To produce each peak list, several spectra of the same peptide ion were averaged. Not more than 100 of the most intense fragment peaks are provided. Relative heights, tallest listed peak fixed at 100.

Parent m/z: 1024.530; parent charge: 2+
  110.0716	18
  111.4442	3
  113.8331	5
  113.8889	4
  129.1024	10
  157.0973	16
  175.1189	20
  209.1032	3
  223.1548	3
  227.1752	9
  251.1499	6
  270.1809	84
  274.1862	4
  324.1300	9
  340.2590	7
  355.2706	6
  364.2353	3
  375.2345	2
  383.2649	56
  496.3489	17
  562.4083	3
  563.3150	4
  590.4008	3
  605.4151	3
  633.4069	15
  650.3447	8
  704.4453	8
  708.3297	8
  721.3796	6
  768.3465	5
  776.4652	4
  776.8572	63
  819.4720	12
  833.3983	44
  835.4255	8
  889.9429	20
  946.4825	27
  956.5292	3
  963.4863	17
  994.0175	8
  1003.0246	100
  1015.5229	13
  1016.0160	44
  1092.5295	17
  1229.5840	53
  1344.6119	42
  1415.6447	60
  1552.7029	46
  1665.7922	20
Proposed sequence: (carb)-ILILHADHEQNASTSTVR
Reliability: 99%
Chemical formula: C86H142N28O30 | Explained intensity: 86% | Bond coverage: 16 of 17
Identified fragments: 270.18 (b2), 776.86 (y14++), 1415.64 (y13), 383.26 (b3), 1229.58 (y11), 1552.70 (y14), 833.40 (y15++), 1016.02 (prec-NH3++), 1344.61 (y12), 946.48 (y17++), 175.12 (y1), 1665.79 (y15), 889.94 (y16++), 110.07 (imm. H), 1092.53 (y10), 496.35 (b4), 963.49 (y9), 157.10 (b1), 633.41 (b5), 1015.52 (prec-H2O++), 819.47 (b7), 129.10 (a1), 324.13 (HAD internal), 227.18 (LI internal), 708.33 (y13++), 650.34 (y6), 704.45 (b6), 835.43 (y8), 340.26 (LIL internal), 251.15 (LH internal), 721.38 (y7), 355.27 (a3), 768.35 (y14-NH3++), 274.19 (y2), 563.32 (y5), 956.53 (b8), 209.10 (HA internal), 605.42 (a5), 364.24 (ILH internal), 223.15 (LH-CO internal), 375.23 (y3)

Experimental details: Sample source (organism): Escherichia coli. The fragments were produced by HCD.